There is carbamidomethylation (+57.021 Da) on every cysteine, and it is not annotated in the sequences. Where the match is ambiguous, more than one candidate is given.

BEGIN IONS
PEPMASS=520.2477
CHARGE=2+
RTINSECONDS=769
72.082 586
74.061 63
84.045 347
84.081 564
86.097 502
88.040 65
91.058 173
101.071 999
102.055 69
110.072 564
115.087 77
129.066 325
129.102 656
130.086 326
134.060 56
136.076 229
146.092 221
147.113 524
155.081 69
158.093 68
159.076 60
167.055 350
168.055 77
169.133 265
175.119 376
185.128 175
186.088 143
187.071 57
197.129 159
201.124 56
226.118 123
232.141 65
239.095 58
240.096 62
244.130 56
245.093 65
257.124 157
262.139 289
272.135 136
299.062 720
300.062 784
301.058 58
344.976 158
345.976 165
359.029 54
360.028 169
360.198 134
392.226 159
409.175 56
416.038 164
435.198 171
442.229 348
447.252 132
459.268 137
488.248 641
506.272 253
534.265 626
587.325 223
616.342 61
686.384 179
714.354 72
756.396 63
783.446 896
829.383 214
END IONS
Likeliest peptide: RDYVPM(+15.99)DK [secure, 99%]
Molecular formula: C44H70N12O15S | Calculated monoisotopic mass: 1038.4804 Da | Precursor error: +0.4 ppm | Share of listed intensity explained: 37% | Protein match: Citrate synthase (gltA, Q1D6L0) | Location: 422-429 | Protein's organism: Myxococcus xanthus
Peak assignments: 129.102 (y1-H2O) | 488.248 (p-CH4SO++) | 534.265 (b4) | 72.082 (imm(V)) | 84.081 (imm(K-NH3)) | 147.113 (y1) | 442.229 (y4-CH4SO) | 130.086 (y1-NH3) | 262.139 (y2) | 506.272 (a4) | 136.076 (imm(Y)) | 829.383 (b7-CH4SO) | 435.198 (b3) | 272.135 (b2) | 714.354 (b6-CH4SO) | 88.040 (imm(D)) | 409.175 (y3) | 244.130 (y2-H2O)

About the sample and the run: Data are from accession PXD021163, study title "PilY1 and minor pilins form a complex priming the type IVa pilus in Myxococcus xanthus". The sample under study is from Myxococcus xanthus DK 1622. The sample: strain: DK1622 derivative. Enzyme used for proteolysis: trypsin. The mass spectrometer was Q Exactive.